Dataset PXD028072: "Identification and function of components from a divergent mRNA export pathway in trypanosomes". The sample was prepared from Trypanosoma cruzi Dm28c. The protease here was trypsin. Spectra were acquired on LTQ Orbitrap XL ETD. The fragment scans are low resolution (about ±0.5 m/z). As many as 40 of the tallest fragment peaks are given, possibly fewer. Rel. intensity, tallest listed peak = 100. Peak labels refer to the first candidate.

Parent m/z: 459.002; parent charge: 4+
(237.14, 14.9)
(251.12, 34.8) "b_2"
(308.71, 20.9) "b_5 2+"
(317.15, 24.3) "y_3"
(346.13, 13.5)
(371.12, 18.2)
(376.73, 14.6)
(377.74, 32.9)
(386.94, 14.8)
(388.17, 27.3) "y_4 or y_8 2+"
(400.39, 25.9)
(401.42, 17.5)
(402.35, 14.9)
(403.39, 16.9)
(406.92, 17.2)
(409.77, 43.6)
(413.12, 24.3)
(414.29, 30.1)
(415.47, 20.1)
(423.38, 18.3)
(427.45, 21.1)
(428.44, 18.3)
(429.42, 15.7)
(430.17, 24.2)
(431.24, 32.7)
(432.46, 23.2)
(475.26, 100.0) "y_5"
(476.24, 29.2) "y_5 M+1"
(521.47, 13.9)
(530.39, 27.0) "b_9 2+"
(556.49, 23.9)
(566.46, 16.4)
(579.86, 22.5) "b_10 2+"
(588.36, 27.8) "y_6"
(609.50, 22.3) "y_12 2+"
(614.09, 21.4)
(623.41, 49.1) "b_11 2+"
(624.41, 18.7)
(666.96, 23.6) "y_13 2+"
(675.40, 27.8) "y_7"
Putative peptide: HLLHDGEKEVSISALGK [99%]
PTMs: none
Monoisotopic mass: 1831.9792 Da
Share of listed intensity explained: 44%
Bonds covered: 8 of 16
Order taken from the database: H1-L2, L3-H4, G6-E9, S13-A14, L15-K17